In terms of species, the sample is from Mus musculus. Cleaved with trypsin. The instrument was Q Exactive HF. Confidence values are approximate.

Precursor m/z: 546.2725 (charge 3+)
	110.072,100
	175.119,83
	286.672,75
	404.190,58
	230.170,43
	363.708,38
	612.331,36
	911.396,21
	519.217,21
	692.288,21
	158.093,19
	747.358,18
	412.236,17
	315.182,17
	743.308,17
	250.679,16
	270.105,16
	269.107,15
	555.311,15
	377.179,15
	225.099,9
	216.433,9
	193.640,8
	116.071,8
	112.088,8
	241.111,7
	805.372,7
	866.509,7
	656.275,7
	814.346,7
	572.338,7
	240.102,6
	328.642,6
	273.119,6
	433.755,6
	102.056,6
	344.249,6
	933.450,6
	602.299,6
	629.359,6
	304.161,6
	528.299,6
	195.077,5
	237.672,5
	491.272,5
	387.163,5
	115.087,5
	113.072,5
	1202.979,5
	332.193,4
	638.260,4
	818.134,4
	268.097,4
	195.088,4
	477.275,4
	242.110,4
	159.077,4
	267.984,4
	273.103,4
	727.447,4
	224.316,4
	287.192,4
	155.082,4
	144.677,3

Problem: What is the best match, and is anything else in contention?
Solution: [+229.1629]-RADGPPASHDGGDR 99%

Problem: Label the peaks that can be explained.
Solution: 175.119 y1+ | 404.190 y4+ | 519.217 y5+ | 656.275 y6+ | 328.642 y6++ | 743.308 y7+ | 814.346 y8+ | 911.396 y9+ | 193.640 b1++ | 572.338 b3+ | 286.672 b3++ | 629.359 b4+ | 315.182 b4++ | 363.708 b5++ | 412.236 b6++ | 491.272 b8++ | 158.093 y1-NH3+ | 273.119 y2-NH3+ | 387.163 y4-NH3+ | 638.260 y6-H2O+ | 555.311 b3-NH3+ | 612.331 b4-NH3+ | 155.082 int GP | 159.077 int AS | 225.099 int SH | 110.072 immonium H | 112.088 immonium R-NH3 | 230.170 intact tag